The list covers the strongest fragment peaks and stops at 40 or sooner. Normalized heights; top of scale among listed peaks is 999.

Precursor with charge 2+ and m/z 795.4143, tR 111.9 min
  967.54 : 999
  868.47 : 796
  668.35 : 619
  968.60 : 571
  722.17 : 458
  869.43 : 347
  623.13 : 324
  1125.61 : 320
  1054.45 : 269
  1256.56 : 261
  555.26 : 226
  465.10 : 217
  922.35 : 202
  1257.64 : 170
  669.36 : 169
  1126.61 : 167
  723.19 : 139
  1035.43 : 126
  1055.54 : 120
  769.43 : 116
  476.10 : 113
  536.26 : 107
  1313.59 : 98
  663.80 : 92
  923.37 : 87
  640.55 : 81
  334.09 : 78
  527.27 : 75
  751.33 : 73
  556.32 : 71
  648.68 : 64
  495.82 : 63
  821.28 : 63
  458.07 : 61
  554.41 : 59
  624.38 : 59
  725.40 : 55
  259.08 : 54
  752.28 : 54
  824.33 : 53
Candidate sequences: {"GRDLIITVVSAMGEE": "99%"}
PTMs: none
Calculated mass: 1588.8131 Da
Matched intensity: 91%
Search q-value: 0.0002
Source protein: Eukaryotic translation initiation factor 5A-1 (tif51a, P56289)
Location: 132-146
Measured neutral mass: 1588.814 Da
Order taken from the database: G1-I5
Fragment assignments: [(259.08, "y2-H2O"), (334.09, "y3"), (465.10, "y4"), (527.27, "a5"), (536.26, "y5"), (555.26, "b5"), (556.32, "b5 13C"), (623.13, "y6"), (668.35, "b6"), (669.36, "b6 13C"), (722.17, "y7"), (723.19, "y7 13C"), (751.33, "b7-H2O"), (769.43, "b7"), (821.28, "y8"), (868.47, "b8"), (869.43, "b8 13C"), (922.35, "y9"), (923.37, "y9 13C"), (967.54, "b9"), (968.60, "b9 13C"), (1035.43, "y10"), (1054.45, "b10"), (1055.54, "b10 13C"), (1125.61, "b11"), (1126.61, "b11 13C"), (1256.56, "b12"), (1257.64, "b12 13C"), (1313.59, "b13")]

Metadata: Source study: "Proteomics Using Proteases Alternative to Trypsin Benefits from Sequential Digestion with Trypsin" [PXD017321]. Sample: Schizosaccharomyces pombe OY26. Sample conditions: strain: oy26; material: whole cell lysate; extract: in-gel digest with GluC. enzyme=Glu-C. Spectra from LTQ Orbitrap Elite, fragmentation method CID. Fragments were measured at unit resolution, so match them within 0.5 m/z.